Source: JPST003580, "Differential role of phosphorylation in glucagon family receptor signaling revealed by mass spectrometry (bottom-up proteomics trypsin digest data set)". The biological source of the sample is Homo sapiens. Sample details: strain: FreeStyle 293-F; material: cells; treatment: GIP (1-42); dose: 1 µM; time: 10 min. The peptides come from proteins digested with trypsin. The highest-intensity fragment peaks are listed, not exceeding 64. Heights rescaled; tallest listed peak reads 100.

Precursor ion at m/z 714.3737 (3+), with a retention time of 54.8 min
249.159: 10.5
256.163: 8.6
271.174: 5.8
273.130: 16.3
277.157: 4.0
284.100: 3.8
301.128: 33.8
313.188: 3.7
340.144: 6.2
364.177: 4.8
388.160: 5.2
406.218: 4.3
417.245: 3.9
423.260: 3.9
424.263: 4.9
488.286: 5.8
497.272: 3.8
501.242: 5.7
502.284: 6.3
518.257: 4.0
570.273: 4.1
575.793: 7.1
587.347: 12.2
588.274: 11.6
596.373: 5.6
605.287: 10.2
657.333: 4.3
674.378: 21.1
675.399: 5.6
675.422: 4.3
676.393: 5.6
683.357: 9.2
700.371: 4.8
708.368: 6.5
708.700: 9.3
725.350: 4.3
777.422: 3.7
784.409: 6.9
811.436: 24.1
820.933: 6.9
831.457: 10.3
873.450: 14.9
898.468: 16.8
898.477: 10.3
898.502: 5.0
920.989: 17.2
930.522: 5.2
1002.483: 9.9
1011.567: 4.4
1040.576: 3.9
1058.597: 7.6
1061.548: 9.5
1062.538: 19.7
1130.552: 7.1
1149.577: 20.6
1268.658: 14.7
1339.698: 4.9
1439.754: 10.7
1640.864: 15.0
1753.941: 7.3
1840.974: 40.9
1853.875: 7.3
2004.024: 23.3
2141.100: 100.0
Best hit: HYSLSLTAEQLSHSVAELR [confident]
Modifications: none
Calculated mass: 2140.0913 Da
Error: +3.7 ppm
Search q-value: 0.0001
Source protein: Genetic suppressor element 1 (GSE1, Q14687)
Protein positions: 1158-1176
Observed mass: 2140.099 Da
Order not fixed by the main ion series: L6-T7, L18-R19
Ion assignments: 2141.100 = prec, 1840.974 = y17, 301.128 = b2, 811.436 = y7, 2004.024 = y18, 674.378 = y6, 920.989 = y17^2, 273.130 = a2, 1640.864 = y15, 873.450 = b8, 1268.658 = y11, 587.347 = y5, 588.274 = b5, 898.477 = y8, 1002.483 = b9, 708.700 = prec-NH3^3, 683.357 = b6-H2O, 1853.875 = b17, 1753.941 = y16, 1130.552 = b10, 784.409 = b7-H2O, 820.933 = y15^2, 708.368 = prec-H2O^3, 271.174 = y2-NH3, 488.286 = y4, 501.242 = b4, 388.160 = b3, 1339.698 = y12, 1011.567 = y9, 406.218 = y7^2, 657.333 = b12-NH3^2, 725.350 = b13-H2O^2, 570.273 = b5-H2O, 417.245 = y3, 497.272 = y9-H2O^2, 777.422 = y14^2